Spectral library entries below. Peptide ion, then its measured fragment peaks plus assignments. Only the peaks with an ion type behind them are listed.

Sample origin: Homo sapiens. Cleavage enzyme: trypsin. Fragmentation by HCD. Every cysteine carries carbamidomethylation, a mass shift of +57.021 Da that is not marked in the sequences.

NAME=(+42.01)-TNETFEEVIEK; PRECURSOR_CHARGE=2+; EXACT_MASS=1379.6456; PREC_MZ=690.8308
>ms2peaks
120.081 100.0 <imm(F)>
129.102 75.9 <y1-H2O+>
130.086 24.5 <y1-NH3+>
144.066 4.8 <b1+>
147.113 33.2 <y1+>
240.098 42.9 <b2-H2O+>
258.108 8.4 <b2+>
258.144 33.8 <y2-H2O+>
327.129 21.7 <int NET-H2O>
345.140 8.3 <int NET>
387.151 24.0 <b3+>
389.240 31.7 <y3+>
470.188 26.3 <b4-H2O+>
488.197 9.1 <b4+>
488.306 20.1 <y4+>
617.254 22.9 <b5-H2O+>
617.349 25.3 <y5+>
619.299 5.4 <y10++>
746.393 34.5 <y6+>
893.462 45.3 <y7+>
994.510 56.7 <y8+>
END
Estimated confidence: 99%